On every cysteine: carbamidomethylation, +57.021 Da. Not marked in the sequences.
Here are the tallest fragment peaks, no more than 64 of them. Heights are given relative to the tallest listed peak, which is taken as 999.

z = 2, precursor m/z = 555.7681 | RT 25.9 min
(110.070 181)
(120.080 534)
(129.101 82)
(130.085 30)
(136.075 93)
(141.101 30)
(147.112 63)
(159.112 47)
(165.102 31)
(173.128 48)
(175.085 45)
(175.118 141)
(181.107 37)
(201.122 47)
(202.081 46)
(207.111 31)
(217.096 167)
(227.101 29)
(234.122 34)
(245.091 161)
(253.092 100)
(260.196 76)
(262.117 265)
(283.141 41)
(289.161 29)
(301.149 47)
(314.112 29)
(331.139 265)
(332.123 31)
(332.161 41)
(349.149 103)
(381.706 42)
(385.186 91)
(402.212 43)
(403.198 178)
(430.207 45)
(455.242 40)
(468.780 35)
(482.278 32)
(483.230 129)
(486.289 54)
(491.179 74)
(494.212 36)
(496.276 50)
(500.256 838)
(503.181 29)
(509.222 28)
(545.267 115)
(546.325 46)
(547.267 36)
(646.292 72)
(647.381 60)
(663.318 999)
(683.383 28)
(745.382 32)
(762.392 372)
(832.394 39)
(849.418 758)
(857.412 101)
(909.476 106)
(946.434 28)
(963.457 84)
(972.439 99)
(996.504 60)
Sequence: FNSVYPNNR (confidence 0.99)
Modifications: none
Error: -3.4 ppm
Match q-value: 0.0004
Species: Flavobacterium johnsoniae
Measured neutral mass: 1109.522 Da
Termini: one end was not made by the enzyme
Residues whose order the peaks leave open: none
Peak labels: 120.08 -> imm. F, 136.08 -> imm. Y, 175.12 -> y1+, 202.08 -> int NS, 234.12 -> a2+, 245.09 -> b2-NH3+, 262.12 -> b2+, 283.14 -> int NSV-H2O, 289.16 -> y2+, 301.15 -> int NSV, 331.14 -> b3-H2O+, 332.12 -> b3-NH3+, 332.16 -> y5++, 349.15 -> b3+, 403.20 -> y3+, 430.21 -> b4-H2O+, 483.23 -> y4-NH3+, 500.26 -> y4+, 646.29 -> y5-NH3+, 663.32 -> y5+, 762.39 -> y6+, 832.39 -> y7-NH3+, 849.42 -> y7+, 946.43 -> y8-NH3+, 963.46 -> y8+

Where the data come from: Organism(s): Flavobacterium johnsoniae UW101. Conditions of this sample: strain: UW101; extract: SDS-PAGE gel bands, trypsin digest. Proteolysis: trypsin. Instrument = Orbitrap Fusion Lumos.